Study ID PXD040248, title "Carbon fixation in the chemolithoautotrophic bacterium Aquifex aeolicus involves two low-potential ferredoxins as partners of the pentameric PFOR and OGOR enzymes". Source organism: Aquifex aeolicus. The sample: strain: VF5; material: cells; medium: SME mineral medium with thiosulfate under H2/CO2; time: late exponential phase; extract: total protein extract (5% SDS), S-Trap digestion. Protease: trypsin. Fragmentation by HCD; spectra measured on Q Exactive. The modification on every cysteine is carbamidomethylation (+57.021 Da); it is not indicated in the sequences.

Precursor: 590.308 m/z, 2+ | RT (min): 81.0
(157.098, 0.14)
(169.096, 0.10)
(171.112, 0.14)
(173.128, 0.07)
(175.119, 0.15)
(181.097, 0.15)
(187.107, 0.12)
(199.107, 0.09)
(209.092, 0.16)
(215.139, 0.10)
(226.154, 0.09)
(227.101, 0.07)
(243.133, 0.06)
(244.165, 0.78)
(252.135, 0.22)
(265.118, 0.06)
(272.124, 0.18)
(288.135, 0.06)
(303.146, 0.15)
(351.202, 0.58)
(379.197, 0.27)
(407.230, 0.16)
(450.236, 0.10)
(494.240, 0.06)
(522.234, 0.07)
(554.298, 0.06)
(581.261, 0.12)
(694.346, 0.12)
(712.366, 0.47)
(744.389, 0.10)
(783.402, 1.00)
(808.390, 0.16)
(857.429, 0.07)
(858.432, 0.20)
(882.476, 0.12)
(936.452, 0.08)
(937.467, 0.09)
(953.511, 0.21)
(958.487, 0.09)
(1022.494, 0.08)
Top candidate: EPAVAGTFYPK
Match probability: 0.99
Competing matches: none close
Elemental formula: C56H82N12O16; Share of listed intensity explained: 57%; Bond coverage: 7 of 10; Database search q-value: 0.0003; From protein: MEMO1 family protein aq_890 (aq_890, O67039); Species: Aquifex aeolicus; Neutral mass: 1178.601 Da
What each peak is: 244.17: y2+, 407.23: y3+, 554.30: y4+, 712.37: y6+, 783.40: y7+, 882.48: y8+, 953.51: y9+, 227.10: b2+, 936.45: b9+, 226.15: y2-H2O+, 694.35: y6-H2O+, 209.09: b2-H2O+, 379.20: b4-H2O+, 450.24: b5-H2O+, 199.11: a2+, 169.10: int(PA), 171.11: int(AV)